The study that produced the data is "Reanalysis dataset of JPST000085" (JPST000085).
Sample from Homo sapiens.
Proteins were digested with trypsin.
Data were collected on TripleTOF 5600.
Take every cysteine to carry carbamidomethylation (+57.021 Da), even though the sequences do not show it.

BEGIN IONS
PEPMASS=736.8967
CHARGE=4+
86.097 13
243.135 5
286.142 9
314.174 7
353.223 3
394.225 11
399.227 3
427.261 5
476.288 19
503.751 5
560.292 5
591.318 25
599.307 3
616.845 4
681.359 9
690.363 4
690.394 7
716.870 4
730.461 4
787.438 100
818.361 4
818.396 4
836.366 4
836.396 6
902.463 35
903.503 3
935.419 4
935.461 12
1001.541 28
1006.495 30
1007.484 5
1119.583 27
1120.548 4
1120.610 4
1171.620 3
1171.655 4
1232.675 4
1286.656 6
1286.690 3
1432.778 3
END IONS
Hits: {"KFESQDTVALLEAILDGIVDPVDSTLR": "high"}
Chemical formula: C130H214N32O45; Theoretical neutral mass: 2943.5441 Da; Matched intensity: 88%; Backbone bonds with an ion: 15 of 26; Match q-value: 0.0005; From protein: DNA-dependent protein kinase catalytic subunit (PRKDC, P78527); Residues: 1000-1026; Taxon: Homo sapiens; Measured neutral mass: 2943.558 Da; Order not shown by the fragments: K1-T7, G17-I18, S24-R27
Fragment ions:
immonium L/I 86.097
int(LE) 243.135
int(LDG) 286.142
int(LEA) 314.174
y7(2+) 394.225
int(ILDG) 399.227
int(ALLE) 427.261
y4 476.288
b9(2+) 503.751
b10(2+) 560.292
y5 591.318
b11(2+) 616.845
b12(2+) 681.359
y6 690.394
b13(2+) 716.870
y7 787.438
b7-H2O 818.361
b7 836.396
y8 902.463
b8 935.461
y9 1001.541
b9 1006.495
b10 1119.583
y11 1171.620
b11 1232.675
y12 1286.656